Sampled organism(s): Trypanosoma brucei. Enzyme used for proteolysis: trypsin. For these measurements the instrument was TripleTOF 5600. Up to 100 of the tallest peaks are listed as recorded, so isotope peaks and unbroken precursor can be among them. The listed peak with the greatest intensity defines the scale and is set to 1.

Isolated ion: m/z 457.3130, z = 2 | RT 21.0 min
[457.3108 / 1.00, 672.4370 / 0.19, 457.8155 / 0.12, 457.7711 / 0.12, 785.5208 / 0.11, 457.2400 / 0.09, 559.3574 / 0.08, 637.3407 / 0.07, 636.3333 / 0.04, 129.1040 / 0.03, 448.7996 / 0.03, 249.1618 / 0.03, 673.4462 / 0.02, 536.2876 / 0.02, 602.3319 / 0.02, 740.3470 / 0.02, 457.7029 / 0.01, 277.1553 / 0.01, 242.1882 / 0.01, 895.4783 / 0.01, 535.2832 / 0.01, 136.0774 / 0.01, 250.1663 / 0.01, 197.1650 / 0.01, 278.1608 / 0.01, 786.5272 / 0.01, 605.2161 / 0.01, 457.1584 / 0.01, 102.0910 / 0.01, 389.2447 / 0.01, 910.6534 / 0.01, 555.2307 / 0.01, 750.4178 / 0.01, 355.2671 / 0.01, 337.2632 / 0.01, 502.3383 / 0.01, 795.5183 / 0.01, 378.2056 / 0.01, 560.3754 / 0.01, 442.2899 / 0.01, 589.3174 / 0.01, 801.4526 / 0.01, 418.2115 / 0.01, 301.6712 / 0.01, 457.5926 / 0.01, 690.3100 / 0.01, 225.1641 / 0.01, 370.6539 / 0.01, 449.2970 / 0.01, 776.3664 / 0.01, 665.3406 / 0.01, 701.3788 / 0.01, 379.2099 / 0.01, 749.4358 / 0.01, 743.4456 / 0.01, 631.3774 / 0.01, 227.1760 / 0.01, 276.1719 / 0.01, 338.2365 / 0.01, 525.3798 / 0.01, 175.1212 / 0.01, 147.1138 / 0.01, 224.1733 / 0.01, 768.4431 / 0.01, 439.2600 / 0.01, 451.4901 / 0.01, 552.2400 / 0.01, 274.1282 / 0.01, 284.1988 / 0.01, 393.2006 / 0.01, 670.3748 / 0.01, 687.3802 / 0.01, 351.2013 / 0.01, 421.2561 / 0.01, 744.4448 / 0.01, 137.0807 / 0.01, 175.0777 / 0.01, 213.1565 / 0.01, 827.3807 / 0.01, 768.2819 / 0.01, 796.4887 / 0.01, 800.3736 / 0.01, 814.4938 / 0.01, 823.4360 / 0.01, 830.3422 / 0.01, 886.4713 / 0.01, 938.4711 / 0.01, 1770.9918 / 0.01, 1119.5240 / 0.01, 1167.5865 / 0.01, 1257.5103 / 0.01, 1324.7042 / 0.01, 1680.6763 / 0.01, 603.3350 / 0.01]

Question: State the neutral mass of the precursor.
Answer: The expression (m/z − 1.00728) × 2 evaluates to 912.611 Da.

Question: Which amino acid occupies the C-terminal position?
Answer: Arginine, i.e. R.

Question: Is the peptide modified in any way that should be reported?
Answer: No modifications to list.

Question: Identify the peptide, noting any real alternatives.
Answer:
#1 KLLGIITR	99%

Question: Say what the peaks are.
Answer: 175.1212 y(1)+; 276.1719 y(2)+; 389.2447 y(3)+; 502.3383 y(4)+; 559.3574 y(5)+; 672.4370 y(6)+; 785.5208 y(7)+; 242.1882 b(2)+; 355.2671 b(3)+; 525.3798 b(5)+; 224.1733 b(2)-H2O+; 225.1641 b(2)-NH3+; 337.2632 b(3)-H2O+; 338.2365 b(3)-NH3+; 448.7996 parent-NH3++; 457.3108 parent++; 227.1760 int LL; 284.1988 int LLG; 449.2970 parent-NH3++ isotope; 673.4462 y(6)+ isotope; 786.5272 y(7)+ isotope

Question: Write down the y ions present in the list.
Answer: y1, y2, y3, y4, y5, y6 and y7.

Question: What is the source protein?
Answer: Inosine-5'-monophosphate dehydrogenase (Tb05.1P6.110, Q57ZS7), residues 140 to 147.

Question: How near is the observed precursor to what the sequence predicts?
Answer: The computed m/z is 457.3133; the error is therefore -0.6 ppm.

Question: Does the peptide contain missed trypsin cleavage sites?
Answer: The number of missed sites is 1: after K1.